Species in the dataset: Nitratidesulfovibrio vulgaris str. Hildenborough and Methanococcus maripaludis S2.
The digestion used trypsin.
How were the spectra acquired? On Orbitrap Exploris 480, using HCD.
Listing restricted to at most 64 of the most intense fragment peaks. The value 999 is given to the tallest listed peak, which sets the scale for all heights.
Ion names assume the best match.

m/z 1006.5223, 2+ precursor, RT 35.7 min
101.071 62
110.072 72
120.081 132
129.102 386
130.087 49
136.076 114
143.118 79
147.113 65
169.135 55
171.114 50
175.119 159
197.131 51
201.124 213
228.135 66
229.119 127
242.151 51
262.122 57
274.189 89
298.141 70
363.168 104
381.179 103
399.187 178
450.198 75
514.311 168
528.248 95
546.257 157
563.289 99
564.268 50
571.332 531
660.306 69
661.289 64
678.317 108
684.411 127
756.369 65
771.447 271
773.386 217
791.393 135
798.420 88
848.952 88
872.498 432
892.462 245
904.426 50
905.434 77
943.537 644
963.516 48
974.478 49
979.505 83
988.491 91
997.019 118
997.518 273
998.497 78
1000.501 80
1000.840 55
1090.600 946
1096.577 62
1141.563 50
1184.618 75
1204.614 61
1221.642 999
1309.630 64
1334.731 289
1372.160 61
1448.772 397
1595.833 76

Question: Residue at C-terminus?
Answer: Arginine (R)

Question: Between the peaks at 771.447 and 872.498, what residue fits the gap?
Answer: It works out to 101.051, which fits threonine (T) (residue mass 101.048).

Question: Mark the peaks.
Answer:
175.119,y1
514.311,y5
571.332,y6
684.411,y7
771.447,y8
872.498,y9
943.537,y10
1090.600,y11
1221.642,y12
1334.731,y13
1448.772,y14
1595.833,y15
798.420,y15(2+)
848.952,y16(2+)
892.462,y17(2+)
229.119,b2
564.268,b5
678.317,b6
791.393,b7
1204.614,y12-NH3
298.141,b3-H2O
399.187,b4-H2O
546.257,b5-H2O
660.306,b6-H2O
661.289,b6-NH3
773.386,b7-H2O
904.426,b8-H2O
201.124,a2
997.518,precursor-H2O(2+)
143.118,int IG-CO
171.114,int IG
228.135,int NL
363.168,int TFN
450.198,int STFN
120.081,imm(F)

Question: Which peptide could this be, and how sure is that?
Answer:
#1 EVSTFNLMFATSIGPGGKR (very strong)

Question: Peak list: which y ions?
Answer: y1, y5, y6, y7, y8, y9, y10, y11, y12, y13, y14, y15, y16 and y17.

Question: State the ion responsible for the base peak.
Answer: The peak at m/z 1221.642 comes from y12, that is, the last 12 residues (MFATSIGPGGKR), charge 1+.

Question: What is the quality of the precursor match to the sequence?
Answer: The expected m/z is 1006.5171, making the error +5.1 ppm.

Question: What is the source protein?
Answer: Glycine--tRNA ligase (glyS, Q6M0Q7, Methanococcus maripaludis), residues 137 to 155.